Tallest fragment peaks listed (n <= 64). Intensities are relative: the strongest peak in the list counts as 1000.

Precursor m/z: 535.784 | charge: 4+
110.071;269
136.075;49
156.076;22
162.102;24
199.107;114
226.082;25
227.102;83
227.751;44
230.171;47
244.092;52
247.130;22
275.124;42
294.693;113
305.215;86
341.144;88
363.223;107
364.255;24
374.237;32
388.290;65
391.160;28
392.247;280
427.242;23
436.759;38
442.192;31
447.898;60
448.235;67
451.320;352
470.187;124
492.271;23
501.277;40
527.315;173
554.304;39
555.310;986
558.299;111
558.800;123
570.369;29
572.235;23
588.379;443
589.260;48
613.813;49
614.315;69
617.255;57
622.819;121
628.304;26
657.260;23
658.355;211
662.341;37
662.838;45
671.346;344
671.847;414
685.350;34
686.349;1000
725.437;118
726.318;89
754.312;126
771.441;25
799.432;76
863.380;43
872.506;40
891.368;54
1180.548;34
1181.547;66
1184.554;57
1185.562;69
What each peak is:
y1+ +K(tmtpro) 451.320
y2+ +H 588.379
y2++ 294.693
y3+ +H 725.437
y3++ 363.223
y4+ +F 872.506
y4++ 436.759
y5++ +E 501.277
y6++ +N 558.299
y7++ +E 622.819
y8++ +P 671.346
y8+++ 447.898
b1+ +(tmtpro)-S 392.247
b2+ +Y 555.310
b3+ +M 686.349
b4+ +I 799.432
y2-H2O+ 570.369
y5-H2O++ 492.271
y7-H2O++ 613.813
y8-H2O++ 662.341
y8-NH3++ 662.838
a1+ 364.255
a2+ 527.315
a3+ 658.355
a4+ 771.441
int PE-CO 199.107
int EN-H2O 226.082
int PE 227.102
int EN 244.092
int HH-CO 247.130
int HH 275.124
int PEN 341.144
int NEF 391.160
int PENE 470.187
int PENEF 617.255
int PENEFH 754.312
imm. H 110.071
imm. Y 136.075
tag ion 305.215
y8+++ 13C 448.235
y6++ 13C 558.800
y7-H2O++ 13C 614.315
y8++ 13C 671.847
Best candidate: (tmtpro)-SYMIPENEFHHK(tmtpro)
Assignment confidence: 99%
Modified residues: a TMTpro tag on the N-terminus and a TMTpro tag on K12
Formula: C85[13C]14H148N20[15N]4O26S
Intensity explained: 88%
Bonds covered: 11 of 11

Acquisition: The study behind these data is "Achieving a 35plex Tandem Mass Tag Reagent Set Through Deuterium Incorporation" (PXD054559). This one is from Homo sapiens. Experimental condition: material: cells. Enzymatic digestion was performed using trypsin. Fragmentation method: HCD.